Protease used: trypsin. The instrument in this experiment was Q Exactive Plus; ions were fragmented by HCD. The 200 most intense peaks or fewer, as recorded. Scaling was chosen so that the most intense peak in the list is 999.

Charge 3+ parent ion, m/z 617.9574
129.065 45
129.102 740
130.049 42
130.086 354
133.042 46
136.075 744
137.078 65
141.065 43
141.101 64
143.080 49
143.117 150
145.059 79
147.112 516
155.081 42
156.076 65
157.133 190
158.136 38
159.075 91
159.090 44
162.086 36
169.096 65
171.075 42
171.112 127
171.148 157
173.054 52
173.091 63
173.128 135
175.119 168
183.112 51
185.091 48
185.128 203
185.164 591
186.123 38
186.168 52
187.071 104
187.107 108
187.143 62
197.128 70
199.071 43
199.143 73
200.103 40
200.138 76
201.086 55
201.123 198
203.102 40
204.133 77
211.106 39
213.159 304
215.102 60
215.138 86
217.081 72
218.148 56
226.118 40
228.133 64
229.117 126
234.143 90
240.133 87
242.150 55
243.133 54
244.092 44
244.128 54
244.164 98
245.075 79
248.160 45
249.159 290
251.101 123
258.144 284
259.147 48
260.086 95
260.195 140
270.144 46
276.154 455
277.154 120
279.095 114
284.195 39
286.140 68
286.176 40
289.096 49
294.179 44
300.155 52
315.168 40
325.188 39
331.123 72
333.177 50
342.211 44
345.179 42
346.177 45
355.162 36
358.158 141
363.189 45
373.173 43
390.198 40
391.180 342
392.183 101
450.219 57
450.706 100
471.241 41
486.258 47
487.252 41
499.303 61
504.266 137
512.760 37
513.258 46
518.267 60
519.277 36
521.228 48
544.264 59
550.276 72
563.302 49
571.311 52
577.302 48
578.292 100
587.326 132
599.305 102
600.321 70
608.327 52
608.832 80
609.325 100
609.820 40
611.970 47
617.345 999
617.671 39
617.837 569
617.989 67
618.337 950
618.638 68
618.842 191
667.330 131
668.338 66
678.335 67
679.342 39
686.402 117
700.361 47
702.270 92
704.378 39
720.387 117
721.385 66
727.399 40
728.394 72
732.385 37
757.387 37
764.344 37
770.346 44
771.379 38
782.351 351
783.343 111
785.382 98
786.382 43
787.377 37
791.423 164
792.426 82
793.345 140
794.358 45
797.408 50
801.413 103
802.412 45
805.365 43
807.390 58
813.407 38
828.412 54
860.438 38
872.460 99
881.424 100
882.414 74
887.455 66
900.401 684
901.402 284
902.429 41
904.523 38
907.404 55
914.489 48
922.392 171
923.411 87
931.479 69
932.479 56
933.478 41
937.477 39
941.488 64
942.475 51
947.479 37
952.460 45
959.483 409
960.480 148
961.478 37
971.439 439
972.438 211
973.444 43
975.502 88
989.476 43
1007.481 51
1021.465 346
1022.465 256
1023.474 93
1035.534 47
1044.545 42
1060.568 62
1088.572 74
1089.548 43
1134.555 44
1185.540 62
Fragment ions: 129.10 is y1-H2O, 130.09 is y1-NH3, 136.08 is imm Y, 137.08 is imm Y isotope, 147.11 is y1, 171.15 is a2, 199.14 is b2, 244.09 is internal-GDA, 244.13 is y4-NH3++, 258.14 is y2-H2O, 259.15 is y2-H2O isotope, 276.15 is y2, 277.15 is y2 isotope, 286.14 is internal-DAV, 300.16 is b5++, 358.16 is internal-IN(+0.98)E, 373.17 is y3-H2O, 391.18 is y3, 392.18 is internal-DYI, 450.71 is b8++, 486.26 is y4-H2O, 504.27 is y4, 599.31 is b5, 667.33 is y5, 668.34 is y5 isotope, 764.34 is y6-H2O, 782.35 is y6, 785.38 is b7, 786.38 is b7 isotope, 881.42 is y7, 900.40 is b8, 901.40 is b8 isotope, 952.46 is y8, 971.44 is b9, 972.44 is b9 isotope, 973.44 is b9 2nd isotope, 1185.54 is b11
Peptide call: VVRDEEGDAVDYIN(+0.98)EK - high, 99%
PTMs: deamidation on N14
Mass error: -1.6 ppm
Intensity explained: 33%
Backbone bonds with an ion: 11 of 15
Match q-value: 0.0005
Precursor neutral mass: 1850.850 Da